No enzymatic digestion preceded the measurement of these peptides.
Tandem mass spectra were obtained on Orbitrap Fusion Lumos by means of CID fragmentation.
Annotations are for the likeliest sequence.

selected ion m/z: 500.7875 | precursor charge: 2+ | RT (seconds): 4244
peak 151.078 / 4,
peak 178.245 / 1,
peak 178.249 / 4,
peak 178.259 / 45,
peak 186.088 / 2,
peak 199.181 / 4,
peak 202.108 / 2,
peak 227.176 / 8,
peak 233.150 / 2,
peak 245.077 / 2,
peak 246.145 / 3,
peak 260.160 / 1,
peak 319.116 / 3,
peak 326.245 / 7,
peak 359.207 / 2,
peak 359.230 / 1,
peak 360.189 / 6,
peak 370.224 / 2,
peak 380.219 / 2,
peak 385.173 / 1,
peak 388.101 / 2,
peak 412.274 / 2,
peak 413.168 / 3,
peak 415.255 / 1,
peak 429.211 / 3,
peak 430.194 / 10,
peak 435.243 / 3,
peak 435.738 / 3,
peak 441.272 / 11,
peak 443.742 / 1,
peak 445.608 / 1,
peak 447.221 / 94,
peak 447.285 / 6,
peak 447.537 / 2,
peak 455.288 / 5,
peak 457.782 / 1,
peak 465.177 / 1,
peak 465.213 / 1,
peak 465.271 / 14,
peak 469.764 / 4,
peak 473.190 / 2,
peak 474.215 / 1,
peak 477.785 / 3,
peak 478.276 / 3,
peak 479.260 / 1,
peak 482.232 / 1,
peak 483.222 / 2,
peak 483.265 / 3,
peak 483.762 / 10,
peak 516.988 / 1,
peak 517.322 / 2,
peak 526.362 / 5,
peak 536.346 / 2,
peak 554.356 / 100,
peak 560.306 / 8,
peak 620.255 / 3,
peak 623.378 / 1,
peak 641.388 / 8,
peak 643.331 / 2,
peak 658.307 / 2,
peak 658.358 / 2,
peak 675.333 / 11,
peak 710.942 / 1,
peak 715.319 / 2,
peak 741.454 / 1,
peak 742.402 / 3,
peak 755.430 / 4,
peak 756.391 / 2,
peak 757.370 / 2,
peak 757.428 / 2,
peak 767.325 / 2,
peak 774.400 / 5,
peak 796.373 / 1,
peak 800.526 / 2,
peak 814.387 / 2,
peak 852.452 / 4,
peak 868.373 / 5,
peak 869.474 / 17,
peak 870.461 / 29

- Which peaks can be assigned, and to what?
  246.145 is y2 +NL, 360.189 is y3 +N, 447.221 is y4 +S, 560.306 is y5 +I, 675.333 is y6 +D, 774.400 is y7 +V, 227.176 is b2 +IL, 326.245 is b3 +V, 441.272 is b4 +D, 554.356 is b5 +I, 641.388 is b6 +S, 755.430 is b7 +N, 869.474 is b8 +N, 429.211 is y4-18, 430.194 is y4-17, 658.307 is y6-17, 756.391 is y7-18, 757.370 is y7-17, 870.461 is y8-17, 536.346 is b5-18, 623.378 is b6-18, 852.452 is b8-17, 199.181 is a2, 526.362 is a5

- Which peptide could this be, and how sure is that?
  1. ILVDISNNL (confident)

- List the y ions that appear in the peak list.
  y2, y3, y4, y5, y6 and y7.

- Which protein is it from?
  Metalloreductase STEAP4 (STEAP4, Q687X5), residues 100 to 108.

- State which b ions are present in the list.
  b2, b3, b4, b5, b6, b7 and b8.

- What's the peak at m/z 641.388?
  m/z 641.388, ion b6, the first 6 residues (ILVDIS), charge 1+.